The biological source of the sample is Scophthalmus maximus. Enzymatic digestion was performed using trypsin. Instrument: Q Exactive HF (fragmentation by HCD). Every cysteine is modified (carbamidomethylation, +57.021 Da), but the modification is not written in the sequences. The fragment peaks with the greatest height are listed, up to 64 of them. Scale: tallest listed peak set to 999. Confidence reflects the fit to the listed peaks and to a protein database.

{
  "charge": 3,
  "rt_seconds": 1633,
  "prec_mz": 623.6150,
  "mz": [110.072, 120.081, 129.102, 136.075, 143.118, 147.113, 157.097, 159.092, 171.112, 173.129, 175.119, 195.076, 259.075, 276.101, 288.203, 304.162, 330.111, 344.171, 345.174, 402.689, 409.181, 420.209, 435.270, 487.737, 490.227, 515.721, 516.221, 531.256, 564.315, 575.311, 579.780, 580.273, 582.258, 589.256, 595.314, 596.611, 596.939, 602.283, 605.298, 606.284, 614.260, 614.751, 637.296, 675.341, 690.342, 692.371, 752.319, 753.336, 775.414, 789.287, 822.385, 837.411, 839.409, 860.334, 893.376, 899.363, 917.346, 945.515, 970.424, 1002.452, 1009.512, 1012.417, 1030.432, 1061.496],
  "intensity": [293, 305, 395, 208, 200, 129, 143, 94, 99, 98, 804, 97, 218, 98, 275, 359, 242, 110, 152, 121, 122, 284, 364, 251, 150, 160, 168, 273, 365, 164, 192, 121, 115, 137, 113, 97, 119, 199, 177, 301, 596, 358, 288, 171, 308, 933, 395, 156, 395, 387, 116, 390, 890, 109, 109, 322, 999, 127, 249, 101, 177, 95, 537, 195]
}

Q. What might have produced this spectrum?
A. KEEDGDDAGLM(ox)QEFIR - secure, 99%

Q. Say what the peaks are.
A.
ion	m/z
Imm-F	120.08
int(GL-CO)	143.12
int(GL)	171.11
y1	175.12
y2	288.20
y6 2+	420.21
y3	435.27
b10 2+	515.72
b10 2+ isotope	516.22
y4	564.32
parent-CH4SO 3+	602.28
y5-NH3	675.34
y5	692.37
y6-CH4SO	775.41
b7	789.29
y6-NH3	822.39
y6	839.41
b8	860.33
b9	917.35
y8-CH4SO	945.52
y8	1009.51
b10-H2O	1012.42
b10	1030.43
Probable co-eluting peptide: QM(ox)AFDFADER/2 at m/z 623.26, with b2 276.10, y2 304.16, y4 490.23, y5 637.30, y6 752.32, y8 970.42